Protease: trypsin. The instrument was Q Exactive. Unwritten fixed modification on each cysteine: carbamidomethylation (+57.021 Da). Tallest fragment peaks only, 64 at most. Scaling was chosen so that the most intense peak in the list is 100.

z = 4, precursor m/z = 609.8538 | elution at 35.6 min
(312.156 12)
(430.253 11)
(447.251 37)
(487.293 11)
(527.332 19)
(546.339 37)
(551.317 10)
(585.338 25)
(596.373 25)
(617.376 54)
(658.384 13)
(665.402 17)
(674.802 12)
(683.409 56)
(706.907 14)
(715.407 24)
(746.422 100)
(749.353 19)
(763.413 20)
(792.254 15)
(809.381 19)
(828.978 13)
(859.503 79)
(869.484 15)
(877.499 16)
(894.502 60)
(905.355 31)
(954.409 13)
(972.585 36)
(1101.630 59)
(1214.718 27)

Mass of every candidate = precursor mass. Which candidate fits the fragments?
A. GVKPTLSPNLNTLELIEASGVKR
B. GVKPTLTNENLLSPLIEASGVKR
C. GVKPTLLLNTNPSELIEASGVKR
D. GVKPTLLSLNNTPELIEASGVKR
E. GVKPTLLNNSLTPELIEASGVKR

Final answer: A, GVKPTLSPNLNTLELIEASGVKR.

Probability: 99%
Ions assigned: y(8)^2 (430.253) | y(5) (546.339) | y(10)^2 (551.317) | y(16)^3 (585.338) | b(6) (596.373) | y(6) (617.376) | y(12)^2 (658.384) | b(7)-18 (665.402) | b(7) (683.409) | y(13)^2 (715.407) | y(7) (746.422) | y(15)^2 (828.978) | y(8) (859.503) | y(16)^2 (877.499) | b(9) (894.502) | y(9) (972.585) | y(10) (1101.630) | y(11) (1214.718)